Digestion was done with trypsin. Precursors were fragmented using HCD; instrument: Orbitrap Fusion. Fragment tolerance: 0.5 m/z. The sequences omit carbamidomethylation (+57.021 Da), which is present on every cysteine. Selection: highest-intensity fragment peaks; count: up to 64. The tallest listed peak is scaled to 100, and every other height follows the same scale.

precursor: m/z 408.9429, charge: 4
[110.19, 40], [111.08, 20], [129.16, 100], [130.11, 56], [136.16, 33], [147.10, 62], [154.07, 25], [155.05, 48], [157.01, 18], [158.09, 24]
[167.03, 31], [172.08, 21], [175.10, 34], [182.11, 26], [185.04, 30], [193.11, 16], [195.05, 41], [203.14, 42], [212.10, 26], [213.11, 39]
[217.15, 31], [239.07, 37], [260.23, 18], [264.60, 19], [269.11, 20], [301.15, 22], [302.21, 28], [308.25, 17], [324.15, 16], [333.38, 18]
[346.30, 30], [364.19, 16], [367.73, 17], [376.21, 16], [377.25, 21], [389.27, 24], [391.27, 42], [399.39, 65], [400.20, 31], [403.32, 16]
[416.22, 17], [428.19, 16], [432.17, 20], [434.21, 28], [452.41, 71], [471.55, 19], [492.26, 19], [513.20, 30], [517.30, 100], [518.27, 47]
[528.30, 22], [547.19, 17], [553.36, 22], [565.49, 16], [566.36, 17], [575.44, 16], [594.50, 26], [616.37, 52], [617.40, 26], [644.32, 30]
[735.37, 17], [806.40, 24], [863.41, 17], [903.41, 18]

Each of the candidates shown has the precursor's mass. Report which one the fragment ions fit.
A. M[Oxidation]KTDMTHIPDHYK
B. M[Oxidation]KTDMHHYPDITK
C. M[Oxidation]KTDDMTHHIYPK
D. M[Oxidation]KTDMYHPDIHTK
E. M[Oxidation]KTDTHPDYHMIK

Chosen: E (M[Oxidation]KTDTHPDYHMIK).

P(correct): 0.99
Fragment matches: {"147.10": "y1", "260.23": "y2", "391.27": "y3", "528.30": "y4", "346.30": "y5²⁺", "806.40": "y6", "903.41": "y7", "452.41": "y7²⁺", "377.25": "b3", "492.26": "b4", "553.36": "b9²⁺", "129.16": "y1-H2O", "110.19": "imm. H", "136.16": "imm. Y"}